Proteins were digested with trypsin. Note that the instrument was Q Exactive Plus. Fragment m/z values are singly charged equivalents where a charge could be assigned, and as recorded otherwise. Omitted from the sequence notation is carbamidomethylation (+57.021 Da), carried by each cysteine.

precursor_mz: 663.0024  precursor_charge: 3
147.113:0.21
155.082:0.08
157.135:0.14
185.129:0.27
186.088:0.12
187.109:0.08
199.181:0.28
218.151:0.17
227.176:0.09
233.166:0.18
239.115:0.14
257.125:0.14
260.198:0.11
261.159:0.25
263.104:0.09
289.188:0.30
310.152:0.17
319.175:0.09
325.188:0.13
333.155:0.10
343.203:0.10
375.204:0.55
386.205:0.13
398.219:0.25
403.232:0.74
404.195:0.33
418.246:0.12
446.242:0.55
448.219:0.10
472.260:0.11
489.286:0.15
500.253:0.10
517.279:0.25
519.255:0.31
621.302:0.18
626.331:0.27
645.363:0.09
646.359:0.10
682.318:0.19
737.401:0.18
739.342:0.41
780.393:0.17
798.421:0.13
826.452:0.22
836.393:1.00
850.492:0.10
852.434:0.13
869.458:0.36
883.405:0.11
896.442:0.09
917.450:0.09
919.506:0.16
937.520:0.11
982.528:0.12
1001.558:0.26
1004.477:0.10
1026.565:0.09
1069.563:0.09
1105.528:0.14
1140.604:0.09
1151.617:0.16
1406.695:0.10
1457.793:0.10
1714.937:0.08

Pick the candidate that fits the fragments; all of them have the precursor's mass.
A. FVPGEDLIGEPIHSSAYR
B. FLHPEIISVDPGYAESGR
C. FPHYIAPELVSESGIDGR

Option B.

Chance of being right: 99%
Marked peaks:
ion	m/z
y8	836.393
y7	739.342
y5	519.255
b3	398.219
b2	261.159
y6	682.318
b6	737.401
a2	233.166
b10	1151.617
b8-H2O	919.506
b8	937.520
b7	850.492
y4	448.219
y3	319.175